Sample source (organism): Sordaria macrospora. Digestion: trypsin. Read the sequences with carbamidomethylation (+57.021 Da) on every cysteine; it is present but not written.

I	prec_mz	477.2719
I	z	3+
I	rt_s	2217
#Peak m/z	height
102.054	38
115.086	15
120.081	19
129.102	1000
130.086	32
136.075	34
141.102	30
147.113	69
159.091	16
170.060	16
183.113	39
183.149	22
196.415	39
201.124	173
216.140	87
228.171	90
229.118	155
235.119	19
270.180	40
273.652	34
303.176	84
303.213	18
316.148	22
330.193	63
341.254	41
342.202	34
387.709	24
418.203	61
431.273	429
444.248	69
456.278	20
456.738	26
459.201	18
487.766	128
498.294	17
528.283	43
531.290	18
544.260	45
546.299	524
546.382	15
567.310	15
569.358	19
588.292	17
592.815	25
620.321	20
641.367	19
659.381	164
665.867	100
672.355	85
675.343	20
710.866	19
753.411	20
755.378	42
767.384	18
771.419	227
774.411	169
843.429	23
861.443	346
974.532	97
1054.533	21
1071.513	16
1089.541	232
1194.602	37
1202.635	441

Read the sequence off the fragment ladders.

A neutral mass of 1428.794 Da follows from the precursor at m/z 477.2719 with charge 3+.

Starting from water plus a proton (19.018), the y series reads from the C-terminus:
y1 147.113: +128.095 = K
y2 303.213: +156.100 = R
y(n) 431.273: +128.060 = possibly Q, or A + G (order not shown)
y(n) 546.299: +115.026 = D
y(n) 659.381: +113.082 = L/I
y(n) 774.411: +115.030 = D
y(n) 861.443: +87.032 = S
y(n) 974.532: +113.089 = L/I
y(n) 1089.541: +115.009 = D
y(n) 1202.635: +113.094 = L/I
From the last y ion to the whole peptide (MH+): 227.17 = possibly K + V (order not shown)

b ions, from the N-terminus, starting at a proton (1.007):
b2 228.171: +227.164 = possibly K + V (order not shown)
b3 341.254: +113.083 = L/I
b4 456.278: +115.024 = D
b5 569.358: +113.080 = L/I
b7 771.419: +202.061 = possibly A + M, or D + S (order not shown)

Result: {227.164}LDLSDLD{128.060}RK, incomplete where a mass is shown. Mass does not tell L from I, so L stands for either.

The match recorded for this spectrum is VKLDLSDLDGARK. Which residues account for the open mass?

The gap of 227.164 is VK, calculated 227.163.
The gap of 128.060 is GA, calculated 128.059.
Peptide mass: 1428.794 Da (calculated).

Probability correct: 99%
What each peak is:
147.113,y(1)
303.213,y(2)
431.273,y(4)
216.140,y(4)++
546.299,y(5)
273.652,y(5)++
659.381,y(6)
330.193,y(6)++
774.411,y(7)
387.709,y(7)++
861.443,y(8)
974.532,y(9)
487.766,y(9)++
1089.541,y(10)
1202.635,y(11)
665.867,y(12)++
444.248,y(12)+++
228.171,b(2)
341.254,b(3)
456.278,b(4)
569.358,b(5)
771.419,b(7)
129.102,y(1)-H2O
130.086,y(1)-NH3
528.283,y(5)-H2O
641.367,y(6)-H2O
843.429,y(8)-H2O
592.815,y(11)-H2O++
753.411,b(7)-H2O
183.113,LS-H2O internal
201.124,LS internal
229.118,LD internal
316.148,DLS internal
342.202,LDL internal